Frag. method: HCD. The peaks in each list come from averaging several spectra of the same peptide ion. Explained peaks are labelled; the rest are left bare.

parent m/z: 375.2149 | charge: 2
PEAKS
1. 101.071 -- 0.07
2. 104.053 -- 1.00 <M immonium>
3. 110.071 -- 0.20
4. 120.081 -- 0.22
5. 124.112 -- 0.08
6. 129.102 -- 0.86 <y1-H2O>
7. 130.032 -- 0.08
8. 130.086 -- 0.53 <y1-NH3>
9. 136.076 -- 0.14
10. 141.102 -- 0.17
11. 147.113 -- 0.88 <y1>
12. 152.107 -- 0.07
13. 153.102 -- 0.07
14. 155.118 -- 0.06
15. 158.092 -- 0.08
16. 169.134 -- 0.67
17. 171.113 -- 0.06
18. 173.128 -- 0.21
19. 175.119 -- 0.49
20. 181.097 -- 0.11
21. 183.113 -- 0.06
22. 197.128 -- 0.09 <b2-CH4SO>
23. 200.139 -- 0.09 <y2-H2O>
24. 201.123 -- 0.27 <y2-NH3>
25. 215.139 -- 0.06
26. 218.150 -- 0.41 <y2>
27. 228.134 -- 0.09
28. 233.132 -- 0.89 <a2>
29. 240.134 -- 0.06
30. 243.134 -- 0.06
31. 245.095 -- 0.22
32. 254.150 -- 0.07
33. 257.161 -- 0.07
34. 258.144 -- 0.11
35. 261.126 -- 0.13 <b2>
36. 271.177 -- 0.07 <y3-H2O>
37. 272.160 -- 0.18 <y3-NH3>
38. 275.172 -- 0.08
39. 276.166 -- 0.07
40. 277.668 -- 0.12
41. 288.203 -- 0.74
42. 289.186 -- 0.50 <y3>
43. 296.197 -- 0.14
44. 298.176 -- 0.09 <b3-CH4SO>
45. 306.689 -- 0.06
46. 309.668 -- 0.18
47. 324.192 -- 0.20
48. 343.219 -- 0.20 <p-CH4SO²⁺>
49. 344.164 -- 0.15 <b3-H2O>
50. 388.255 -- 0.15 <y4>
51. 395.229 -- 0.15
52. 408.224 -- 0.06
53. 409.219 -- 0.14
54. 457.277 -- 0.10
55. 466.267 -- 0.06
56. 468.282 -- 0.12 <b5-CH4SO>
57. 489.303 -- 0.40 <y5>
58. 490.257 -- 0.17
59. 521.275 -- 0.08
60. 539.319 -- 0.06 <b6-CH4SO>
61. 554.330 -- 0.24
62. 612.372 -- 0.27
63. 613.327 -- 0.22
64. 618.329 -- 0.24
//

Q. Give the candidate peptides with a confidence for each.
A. {"M(+15.99)ITVAAK": "confident, 99%"}

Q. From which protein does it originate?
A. Purine nucleoside phosphoramidase (hinT, P0ACE7), residues 65 to 71.

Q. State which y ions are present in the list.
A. y1, y2, y3, y4 and y5.